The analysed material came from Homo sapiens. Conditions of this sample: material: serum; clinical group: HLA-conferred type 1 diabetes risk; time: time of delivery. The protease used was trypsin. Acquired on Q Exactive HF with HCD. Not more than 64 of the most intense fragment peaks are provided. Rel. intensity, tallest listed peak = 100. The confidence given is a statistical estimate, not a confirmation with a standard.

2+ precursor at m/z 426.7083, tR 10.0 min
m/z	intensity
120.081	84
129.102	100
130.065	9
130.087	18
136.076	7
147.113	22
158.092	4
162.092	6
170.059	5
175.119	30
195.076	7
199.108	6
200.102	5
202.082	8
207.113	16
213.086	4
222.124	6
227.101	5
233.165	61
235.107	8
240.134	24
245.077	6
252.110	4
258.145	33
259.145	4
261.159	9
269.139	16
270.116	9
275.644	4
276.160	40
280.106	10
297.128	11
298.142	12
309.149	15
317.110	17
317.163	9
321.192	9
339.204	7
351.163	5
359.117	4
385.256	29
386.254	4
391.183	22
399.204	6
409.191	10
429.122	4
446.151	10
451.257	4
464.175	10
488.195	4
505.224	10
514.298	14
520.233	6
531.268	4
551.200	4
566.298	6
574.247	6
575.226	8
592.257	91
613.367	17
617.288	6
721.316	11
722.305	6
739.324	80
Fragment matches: 129.102 y1-H2O+; 592.257 y5+; 120.081 imm(F); 739.324 y6+; 233.165 a2+; 258.145 y2-H2O+; 147.113 y1+; 391.183 y3+; 130.087 y1-NH3+; 317.110 internal-SND; 207.113 internal-FS-CO; 721.316 y6-H2O+; 505.224 y4+; 446.151 internal-SNDE; 464.175 internal-FSND; 261.159 b2+; 235.107 internal-FS; 575.226 y5-NH3+; 202.082 internal-SN; 722.305 y6-NH3+; 574.247 y5-H2O+; 245.077 internal-DE; 359.117 internal-NDE; 488.195 y4-NH3+
Leading candidate: IFSNDEK [99%]
Molecular formula: C37H57N9O14 | Precursor mass error: -0.5 ppm | Bonds covered: 5 of 6 | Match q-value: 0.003 | From protein: Immunoglobulin heavy variable 2-26 (IGHV2-26, A0A0B4J1V2) | Protein positions: 72-78 | Species: Homo sapiens | Neutral mass: 851.402 Da | Termini: one end was not made by the enzyme | Order not fixed by the main ion series: D5-E6